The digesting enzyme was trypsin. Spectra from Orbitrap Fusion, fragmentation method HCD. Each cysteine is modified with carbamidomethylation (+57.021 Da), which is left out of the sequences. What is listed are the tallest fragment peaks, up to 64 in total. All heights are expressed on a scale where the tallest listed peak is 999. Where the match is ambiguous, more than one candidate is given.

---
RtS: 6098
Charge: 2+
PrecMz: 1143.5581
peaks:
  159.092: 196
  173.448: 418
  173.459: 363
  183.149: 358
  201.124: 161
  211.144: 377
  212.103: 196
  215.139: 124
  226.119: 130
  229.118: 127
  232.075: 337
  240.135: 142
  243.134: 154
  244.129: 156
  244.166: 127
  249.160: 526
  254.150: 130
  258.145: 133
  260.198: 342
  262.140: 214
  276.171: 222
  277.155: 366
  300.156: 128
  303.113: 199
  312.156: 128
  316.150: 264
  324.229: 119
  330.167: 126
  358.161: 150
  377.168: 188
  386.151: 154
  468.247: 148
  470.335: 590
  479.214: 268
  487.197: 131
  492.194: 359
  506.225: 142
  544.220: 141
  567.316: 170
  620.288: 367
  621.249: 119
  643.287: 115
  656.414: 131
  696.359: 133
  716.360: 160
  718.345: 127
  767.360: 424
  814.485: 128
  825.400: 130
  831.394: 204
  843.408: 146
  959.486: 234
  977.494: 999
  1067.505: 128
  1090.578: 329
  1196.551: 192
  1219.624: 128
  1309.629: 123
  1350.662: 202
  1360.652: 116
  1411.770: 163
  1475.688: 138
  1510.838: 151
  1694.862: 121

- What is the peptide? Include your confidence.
  YLSDLTDKMELPIFKDDDK
Match probability: 0.90

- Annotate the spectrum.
  244.129 (y2-H2O) | 249.160 (a2) | 262.140 (y2) | 277.155 (b2) | 312.156 (DLT-H2O internal) | 316.150 (LSD internal) | 324.229 (LPI internal) | 330.167 (DLT internal) | 377.168 (y3) | 479.214 (b4) | 492.194 (y4) | 506.225 (FKDD internal) | 620.288 (y5) | 716.360 (PIFKDD internal) | 767.360 (y6) | 959.486 (y8-H2O) | 977.494 (y8) | 1067.505 (b9) | 1090.578 (y9) | 1196.551 (b10) | 1219.624 (y10) | 1309.629 (b11) | 1350.662 (y11)
Further peaks fit a co-eluting peptide: ACATTGVIVSAHTSLGTWPILK/2 at m/z 1142.12, with 232.075 (b2) | 260.198 (y2) | 303.113 (b3) | 470.335 (y4) | 656.414 (y5) | 814.485 (y7)